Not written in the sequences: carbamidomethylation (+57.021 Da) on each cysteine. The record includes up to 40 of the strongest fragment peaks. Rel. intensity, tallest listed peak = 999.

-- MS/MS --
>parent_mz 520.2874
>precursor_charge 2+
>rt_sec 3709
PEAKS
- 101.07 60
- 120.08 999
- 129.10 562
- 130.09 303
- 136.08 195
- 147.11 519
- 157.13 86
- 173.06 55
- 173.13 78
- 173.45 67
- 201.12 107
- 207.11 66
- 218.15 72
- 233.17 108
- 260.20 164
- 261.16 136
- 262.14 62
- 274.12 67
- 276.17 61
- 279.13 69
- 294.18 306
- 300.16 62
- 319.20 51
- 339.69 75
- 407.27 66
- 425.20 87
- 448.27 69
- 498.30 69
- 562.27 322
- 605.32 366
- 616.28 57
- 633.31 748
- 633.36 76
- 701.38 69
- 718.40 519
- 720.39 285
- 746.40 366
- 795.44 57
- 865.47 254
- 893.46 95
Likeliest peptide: RGFSNAIFK
Assignment confidence: 99%
Also possible: nothing close
Modified residues: none; Formula: C48H74N14O12; Calculated monoisotopic mass: 1038.5611 Da; Matched intensity: 74%; Bond coverage: 4 of 8; Protein: Large ribosomal subunit protein uL15 (rplO, Q8RIH5); Location: 63-71; Taxon: Fusobacterium nucleatum; Measured neutral mass: 1038.560 Da; Order not shown by the fragments: R1-N5
Peak assignments: 120.08 is immonium F, 129.10 is y1-H2O, 130.09 is y1-NH3, 147.11 is y1, 233.17 is int(IF-CO), 261.16 is int(IF), 276.17 is y2-H2O, 294.18 is y2, 407.27 is y3, 562.27 is b5, 605.32 is a6, 616.28 is b6-NH3, 633.31 is b6, 718.40 is a7, 746.40 is b7, 865.47 is a8, 893.46 is b8

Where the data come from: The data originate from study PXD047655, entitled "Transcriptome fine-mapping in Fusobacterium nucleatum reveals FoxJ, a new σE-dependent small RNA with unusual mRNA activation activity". Biological source: Fusobacterium nucleatum subsp. nucleatum ATCC 23726. Proteins were subjected to digestion with trypsin. Instrument: Orbitrap Fusion, HCD.